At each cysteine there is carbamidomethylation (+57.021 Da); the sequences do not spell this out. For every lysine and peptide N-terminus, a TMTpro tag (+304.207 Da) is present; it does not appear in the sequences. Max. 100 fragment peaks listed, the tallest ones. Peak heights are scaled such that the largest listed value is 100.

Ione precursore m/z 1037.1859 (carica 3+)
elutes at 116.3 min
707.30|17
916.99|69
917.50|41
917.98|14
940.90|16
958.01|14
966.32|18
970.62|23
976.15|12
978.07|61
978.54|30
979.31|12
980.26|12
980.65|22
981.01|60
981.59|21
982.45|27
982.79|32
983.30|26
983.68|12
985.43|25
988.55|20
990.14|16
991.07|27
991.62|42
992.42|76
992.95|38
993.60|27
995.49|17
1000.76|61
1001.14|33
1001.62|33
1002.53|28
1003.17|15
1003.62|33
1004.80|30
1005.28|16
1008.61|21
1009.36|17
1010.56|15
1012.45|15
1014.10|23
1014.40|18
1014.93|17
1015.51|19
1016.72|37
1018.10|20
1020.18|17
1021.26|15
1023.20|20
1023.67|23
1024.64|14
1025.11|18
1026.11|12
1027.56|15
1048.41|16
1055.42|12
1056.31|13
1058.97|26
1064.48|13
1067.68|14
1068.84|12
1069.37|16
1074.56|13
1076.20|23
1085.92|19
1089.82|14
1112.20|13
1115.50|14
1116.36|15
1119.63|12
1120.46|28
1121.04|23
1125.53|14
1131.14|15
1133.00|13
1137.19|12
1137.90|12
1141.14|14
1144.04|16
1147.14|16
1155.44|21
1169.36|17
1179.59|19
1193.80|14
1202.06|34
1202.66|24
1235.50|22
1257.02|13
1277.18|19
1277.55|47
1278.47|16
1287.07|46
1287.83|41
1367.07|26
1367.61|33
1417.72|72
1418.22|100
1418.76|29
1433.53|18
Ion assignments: -
Proposed peptide: not identified

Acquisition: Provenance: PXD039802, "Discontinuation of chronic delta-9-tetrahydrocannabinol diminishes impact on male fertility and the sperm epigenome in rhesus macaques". This one is from Macaca mulatta. Sample conditions: run type: fraction series; material: seminal fluid; mixed conditions: pre-THC, moderate THC, heavy THC and post-discontinuation samples plus pooled reference. Proteins were digested with trypsin. MS used: Orbitrap Fusion. Fragments were measured at unit resolution, so match them within 0.5 m/z.